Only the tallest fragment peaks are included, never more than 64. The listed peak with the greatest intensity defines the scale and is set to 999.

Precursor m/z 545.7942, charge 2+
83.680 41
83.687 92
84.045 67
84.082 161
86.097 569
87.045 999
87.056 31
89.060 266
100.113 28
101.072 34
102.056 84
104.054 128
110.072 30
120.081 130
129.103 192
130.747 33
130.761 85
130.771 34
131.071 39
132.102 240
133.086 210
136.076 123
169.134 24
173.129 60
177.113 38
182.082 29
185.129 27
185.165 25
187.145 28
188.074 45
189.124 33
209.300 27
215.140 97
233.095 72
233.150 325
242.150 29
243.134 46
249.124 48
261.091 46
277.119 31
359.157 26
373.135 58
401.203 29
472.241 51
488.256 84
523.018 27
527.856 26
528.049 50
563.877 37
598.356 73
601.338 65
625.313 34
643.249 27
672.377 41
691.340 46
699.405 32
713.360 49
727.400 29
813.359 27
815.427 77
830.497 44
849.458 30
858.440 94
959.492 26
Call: MEKVLAGETL (near certain)
Molecular formula: C47H83N11O16S
Monoisotopic mass: 1089.5740 Da
Mass error: -0.1 ppm
Intensity explained: 40%
Precursor neutral mass: 1089.574 Da
Order not fixed by the main ion series: M1-E2, K3-V4, G7-E8
Peak identities:
83.680 41 unassigned
83.687 92 unassigned
84.045 67 imm E-H2O
84.082 161 imm K-NH3
86.097 569 imm L/I
87.045 999 unassigned
87.056 31 unassigned
89.060 266 unassigned
100.113 28 unassigned
101.072 34 unassigned
102.056 84 imm E
104.054 128 imm M
110.072 30 unassigned
120.081 130 unassigned
129.103 192 unassigned
130.747 33 unassigned
130.761 85 unassigned
130.771 34 unassigned
131.071 39 unassigned
132.102 240 y1
133.086 210 unassigned
136.076 123 unassigned
169.134 24 unassigned
173.129 60 unassigned
177.113 38 unassigned
182.082 29 unassigned
185.129 27 unassigned
185.165 25 unassigned
187.145 28 unassigned
188.074 45 unassigned
189.124 33 unassigned
209.300 27 unassigned
215.140 97 y2-H2O
233.095 72 a2
233.150 325 y2
242.150 29 int. LAG
243.134 46 unassigned
249.124 48 unassigned
261.091 46 b2
277.119 31 unassigned
359.157 26 int. AGET
373.135 58 unassigned
401.203 29 y4-H2O
472.241 51 y5-H2O
488.256 84 b4
523.018 27 unassigned
527.856 26 unassigned
528.049 50 unassigned
563.877 37 unassigned
598.356 73 unassigned
601.338 65 b5
625.313 34 unassigned
643.249 27 unassigned
672.377 41 b6
691.340 46 unassigned
699.405 32 unassigned
713.360 49 unassigned
727.400 29 unassigned
813.359 27 unassigned
815.427 77 unassigned
830.497 44 y8
849.458 30 unassigned
858.440 94 b8
959.492 26 b9

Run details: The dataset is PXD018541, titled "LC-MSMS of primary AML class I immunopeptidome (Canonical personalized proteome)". The sample analysed here came from Homo sapiens. Conditions of this sample: material: leukemic blasts; clinical group: acute myeloid leukemia; extract: MHC class I peptides. The workflow contained no protease digestion step. Acquisition was done on Q Exactive HF.